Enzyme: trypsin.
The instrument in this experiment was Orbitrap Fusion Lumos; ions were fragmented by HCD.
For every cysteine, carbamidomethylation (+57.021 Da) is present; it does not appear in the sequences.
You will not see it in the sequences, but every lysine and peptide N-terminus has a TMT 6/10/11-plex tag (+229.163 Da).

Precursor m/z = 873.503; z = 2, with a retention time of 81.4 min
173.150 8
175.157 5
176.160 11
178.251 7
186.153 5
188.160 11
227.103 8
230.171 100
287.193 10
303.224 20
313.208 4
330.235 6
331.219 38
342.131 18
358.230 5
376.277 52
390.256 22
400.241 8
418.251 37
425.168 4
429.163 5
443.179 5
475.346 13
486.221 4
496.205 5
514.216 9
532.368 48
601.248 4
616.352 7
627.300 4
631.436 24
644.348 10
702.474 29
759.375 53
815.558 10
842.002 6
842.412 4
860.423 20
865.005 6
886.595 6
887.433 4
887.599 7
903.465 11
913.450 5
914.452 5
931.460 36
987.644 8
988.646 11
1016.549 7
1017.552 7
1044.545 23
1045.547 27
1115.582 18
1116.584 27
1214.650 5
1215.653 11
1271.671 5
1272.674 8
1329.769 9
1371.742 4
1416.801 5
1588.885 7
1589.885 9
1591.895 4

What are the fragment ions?
230.17 [intact tag], 759.38 [b5], 376.28 [y1], 532.37 [y3], 331.22 [b1], 418.25 [b2], 931.46 [b7], 702.47 [y5], 1045.55 [b8 13C], 631.44 [y4], 1044.55 [b8], 390.26 [a2], 303.22 [a1], 860.42 [b6], 342.13 [internal-PED], 1115.58 [b9], 475.35 [y2], 903.47 [a7], 644.35 [b4], 815.56 [y6], 514.22 [internal-PEDTA], 400.24 [b2-H2O], 987.64 [y8], 227.10 [internal-PE], 1017.55 [a8 13C], 616.35 [a4], 1016.55 [a8], 886.60 [y7], 443.18 [internal-PEDT], 914.45 [b7-H2O 13C], 1214.65 [b10], 1271.67 [b11], 913.45 [b7-H2O], 429.16 [internal-SPED], 842.41 [b6-H2O], 627.30 [internal-PEDTAI]

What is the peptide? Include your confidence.
TSPEDTAIAVGVK (good, 90%)